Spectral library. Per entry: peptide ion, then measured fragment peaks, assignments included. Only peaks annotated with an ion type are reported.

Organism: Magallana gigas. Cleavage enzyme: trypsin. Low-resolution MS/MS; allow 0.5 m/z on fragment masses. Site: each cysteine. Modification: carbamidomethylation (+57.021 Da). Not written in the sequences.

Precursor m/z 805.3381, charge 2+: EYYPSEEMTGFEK
265.2: 4.7 [a2] | 293.1: 4.9 [b2] | 438.2: 6.4 [b3-H2O] | 456.2: 7.6 [b3] | 480.3: 3.8 [y4] | 577.9: 100.0 [y10++] | 581.5: 10.4 [y5] | 582.5: 5.1 [y5 iso1]
659.5: 61.9 [y11++] | 712.3: 8.2 [y6] | 713.4: 3.9 [y6 iso1] | 751.5: 3.9 [b6-H2O] | 769.5: 5.9 [b6] | 796.6: 13.9 [parent-H2O++] | 841.4: 12.7 [y7] | 842.4: 5.0 [y7 iso1]
970.4: 6.2 [y8] | 1057.5: 7.8 [y9] | 1154.5: 93.5 [y10] | 1155.5: 38.8 [y10 iso1] | 1317.6: 10.7 [y11] | 1318.5: 4.5 [y11 iso1]
Match confidence: almost certain, 99%

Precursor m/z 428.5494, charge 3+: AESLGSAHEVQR
173.1: 2.6 [a2] | 201.1: 6.5 [b2] | 442.5: 17.7 [y8++] | 498.8: 4.7 [y9++] | 533.5: 16.5 [y10-H2O++] | 542.5: 100.0 [y10++] | 607.0: 3.0 [y11++]
Match confidence: almost certain, 99%

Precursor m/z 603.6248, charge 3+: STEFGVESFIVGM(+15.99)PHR
318.1: 5.2 [b3] | 409.3: 4.2 [y3] | 530.4: 9.5 [y9++] | 556.3: 4.6 [y4] | 595.0: 31.3 [y10++] | 613.3: 10.7 [y5] | 673.0: 55.3 [y12++] | 712.4: 8.7 [y6]
746.6: 68.9 [y13++] | 811.1: 100.0 [y14++]
Match confidence: almost certain, 99%